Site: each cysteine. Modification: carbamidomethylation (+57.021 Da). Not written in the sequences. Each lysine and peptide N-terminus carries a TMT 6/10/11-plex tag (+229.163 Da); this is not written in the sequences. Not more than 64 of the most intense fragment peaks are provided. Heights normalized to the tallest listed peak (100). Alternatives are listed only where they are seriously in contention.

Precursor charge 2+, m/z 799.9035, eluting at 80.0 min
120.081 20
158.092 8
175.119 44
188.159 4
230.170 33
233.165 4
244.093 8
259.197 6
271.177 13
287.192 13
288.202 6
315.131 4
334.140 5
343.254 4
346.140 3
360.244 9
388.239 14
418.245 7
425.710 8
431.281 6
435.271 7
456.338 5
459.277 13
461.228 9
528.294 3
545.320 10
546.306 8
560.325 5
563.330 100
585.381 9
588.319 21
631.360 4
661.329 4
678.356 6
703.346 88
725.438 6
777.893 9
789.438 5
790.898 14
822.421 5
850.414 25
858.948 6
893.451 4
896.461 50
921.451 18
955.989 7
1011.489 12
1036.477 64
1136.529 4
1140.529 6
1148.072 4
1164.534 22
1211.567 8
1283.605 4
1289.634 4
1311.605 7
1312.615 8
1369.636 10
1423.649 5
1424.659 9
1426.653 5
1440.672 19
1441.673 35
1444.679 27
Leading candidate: GTAEDFADQFLR (near certain, 99%)
Chemical formula: C68[13C]4H108N17[15N]O23; Precursor error: -0.9 ppm; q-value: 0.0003; Precursor neutral mass: 1597.792 Da; Specificity: one end was not made by the enzyme
Marked peaks:
* 120.081 = immonium F
* 158.092 = y1-NH3
* 175.119 = y1
* 230.170 = tag ion
* 244.093 = int. DQ
* 259.197 = a1
* 271.177 = y2-NH3
* 287.192 = b1
* 288.202 = y2
* 315.131 = int. ADQ
* 334.140 = int. DFA
* 360.244 = a2
* 388.239 = b2
* 418.245 = y3-NH3
* 431.281 = a3
* 435.271 = y3
* 459.277 = b3
* 545.320 = y4-H2O
* 546.306 = y4-NH3
* 560.325 = a4
* 563.330 = y4
* 588.319 = b4
* 661.329 = y5-NH3
* 678.356 = y5
* 703.346 = b5
* 790.898 = parent-H2O²⁺
* 822.421 = a6
* 850.414 = b6
* 893.451 = a7
* 896.461 = y7
* 921.451 = b7
* 1011.489 = y8
* 1036.477 = b8
* 1140.529 = y9
* 1164.534 = b9
* 1211.567 = y10
* 1283.605 = a10
* 1311.605 = b10
* 1312.615 = y11

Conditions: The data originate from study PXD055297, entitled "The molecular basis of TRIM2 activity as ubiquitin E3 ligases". Species listed for the study: Homo sapiens and Mus musculus. Protein digestion was performed with trypsin. Spectra were acquired by HCD fragmentation.